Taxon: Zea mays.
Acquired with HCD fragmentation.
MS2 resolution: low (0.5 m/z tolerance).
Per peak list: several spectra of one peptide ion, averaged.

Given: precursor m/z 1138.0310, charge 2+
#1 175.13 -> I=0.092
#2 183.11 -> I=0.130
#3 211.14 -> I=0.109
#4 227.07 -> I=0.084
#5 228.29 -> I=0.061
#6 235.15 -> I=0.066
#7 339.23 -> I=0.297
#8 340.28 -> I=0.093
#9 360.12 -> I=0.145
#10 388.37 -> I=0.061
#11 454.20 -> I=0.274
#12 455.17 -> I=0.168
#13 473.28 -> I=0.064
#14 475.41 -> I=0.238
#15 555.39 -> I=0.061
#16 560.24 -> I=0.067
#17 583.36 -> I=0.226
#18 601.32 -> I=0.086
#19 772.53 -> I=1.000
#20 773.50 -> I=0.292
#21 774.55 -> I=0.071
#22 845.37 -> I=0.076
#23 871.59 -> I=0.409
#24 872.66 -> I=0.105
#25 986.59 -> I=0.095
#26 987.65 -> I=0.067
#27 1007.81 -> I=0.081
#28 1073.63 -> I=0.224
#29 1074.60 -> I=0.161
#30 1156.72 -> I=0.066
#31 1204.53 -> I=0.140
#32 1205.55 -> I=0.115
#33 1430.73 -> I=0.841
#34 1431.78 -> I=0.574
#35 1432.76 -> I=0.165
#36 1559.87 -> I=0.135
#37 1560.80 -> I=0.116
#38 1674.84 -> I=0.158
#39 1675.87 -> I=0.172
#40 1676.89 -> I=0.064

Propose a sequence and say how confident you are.
DFPLQDEPEMSDVPTVSNVR (99%)

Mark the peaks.
y1 at 175.13, a2 at 235.15, b3 at 360.12, y3 at 388.37, b4 at 473.28, y4 at 475.41, b5-H2O at 583.36, b5 at 601.32, y7 at 772.53, y7 13C at 773.50, b7 at 845.37, y8 at 871.59, y8 13C at 872.66, y9 at 986.59, y9 13C at 987.65, y10 at 1073.63, y10 13C at 1074.60, y11 at 1204.53, y11 13C at 1205.55, y13 at 1430.73, y13 13C at 1431.78, y14 at 1559.87, y14 13C at 1560.80, y15 at 1674.84, y15 13C at 1675.87

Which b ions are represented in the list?
b3, b4, b5 and b7.

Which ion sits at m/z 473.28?
m/z 473.28 corresponds to b4, i.e. the first 4 residues (DFPL), charge 1+.